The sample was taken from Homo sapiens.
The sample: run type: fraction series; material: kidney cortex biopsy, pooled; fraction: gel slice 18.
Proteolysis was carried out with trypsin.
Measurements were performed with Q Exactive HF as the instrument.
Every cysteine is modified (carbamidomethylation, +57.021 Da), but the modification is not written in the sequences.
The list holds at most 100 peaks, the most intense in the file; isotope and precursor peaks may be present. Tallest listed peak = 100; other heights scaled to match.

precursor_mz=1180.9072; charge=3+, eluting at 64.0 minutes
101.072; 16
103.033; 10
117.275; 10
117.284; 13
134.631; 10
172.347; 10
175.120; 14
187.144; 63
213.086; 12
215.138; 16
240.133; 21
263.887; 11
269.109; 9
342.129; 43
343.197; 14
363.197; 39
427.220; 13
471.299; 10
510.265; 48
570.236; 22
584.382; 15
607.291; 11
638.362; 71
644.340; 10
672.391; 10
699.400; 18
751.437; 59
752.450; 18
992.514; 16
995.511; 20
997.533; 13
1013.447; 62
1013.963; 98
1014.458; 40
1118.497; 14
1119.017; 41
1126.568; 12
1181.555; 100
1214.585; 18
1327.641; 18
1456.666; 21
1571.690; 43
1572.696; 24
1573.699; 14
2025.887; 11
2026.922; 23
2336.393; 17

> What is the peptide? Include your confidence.
1. TLQKLDEYLNSPLPDEIDENSMEDIKFSTR 99%

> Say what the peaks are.
175.12 y1, 363.20 y3, 510.27 y4, 638.36 y5, 751.44 y6, 995.51 y8, 1126.57 y9, 607.29 y10++, 1327.64 y11, 1456.67 y12, 1571.69 y13, 2025.89 y17, 1013.45 y17++, 215.14 b2, 343.20 b3, 471.30 b4, 584.38 b5, 699.40 b6, 644.34 b11-H2O++, 187.14 a2, 213.09 int PD, 342.13 int PDE, 570.24 int PDEID, 101.07 imm. Q, 1572.70 y13 iso1, 1573.70 y13 iso2

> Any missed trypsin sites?
Cleavage did not occur after K4 and K26; the total is 2.

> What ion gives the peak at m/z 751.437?
The ion y6 accounts for m/z 751.437: the last 6 residues (IKFSTR), charge 1+.